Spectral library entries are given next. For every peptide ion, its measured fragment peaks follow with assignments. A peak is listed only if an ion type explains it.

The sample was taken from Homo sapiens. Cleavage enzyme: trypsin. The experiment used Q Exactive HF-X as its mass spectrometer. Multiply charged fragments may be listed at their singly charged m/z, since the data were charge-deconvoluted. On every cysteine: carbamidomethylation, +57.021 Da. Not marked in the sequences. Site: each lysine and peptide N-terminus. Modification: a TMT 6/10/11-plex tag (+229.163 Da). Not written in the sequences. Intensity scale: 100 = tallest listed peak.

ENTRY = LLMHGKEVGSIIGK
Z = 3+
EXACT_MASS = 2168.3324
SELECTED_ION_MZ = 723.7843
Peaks
102.055 | 4 immonium E
110.072 | 23 immonium H
230.171 | 100 whole tag
315.260 | 15 a1
343.256 | 28 b1
376.277 | 20 y1
428.344 | 3 a2
433.299 | 25 y2
456.340 | 24 b2
546.383 | 15 y3
587.381 | 16 b3
659.469 | 4 y4
706.432 | 3 b4-H2O
746.500 | 5 y5
781.461 | 3 b5
803.522 | 14 y6
902.591 | 6 y7
1031.635 | 5 y8
1110.728 | 4 a6
1138.721 | 6 b6
1239.770 | 7 a7
1267.765 | 18 b7
1388.894 | 2 y9
1423.852 | 5 b9
1445.919 | 16 y10
1482.893 | 7 a10
1492.880 | 6 b10-H2O
1510.888 | 11 b10
1582.974 | 15 y11
1595.976 | 9 a11
1623.973 | 6 b11
1714.017 | 9 y12
1737.056 | 3 b12
$$$$
Estimated confidence: confident

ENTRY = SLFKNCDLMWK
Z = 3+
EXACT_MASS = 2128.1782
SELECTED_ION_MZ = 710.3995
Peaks
120.081 | 16 immonium F
133.043 | 2 immonium C(cam)
159.092 | 6 immonium W
230.171 | 100 whole tag
289.208 | 5 a1
317.203 | 11 b1
376.277 | 49 y1
402.293 | 4 a2
430.288 | 11 b2
549.362 | 3 a3
562.357 | 26 y2
577.357 | 5 b3
693.397 | 8 y3
806.483 | 9 y4
921.509 | 3 y5
934.615 | 3 b4
1195.586 | 4 y7
1323.718 | 44 b7
1436.804 | 10 b8
1699.913 | 2 y9
2129.191 | 28 p
$$$$
Estimated confidence: confident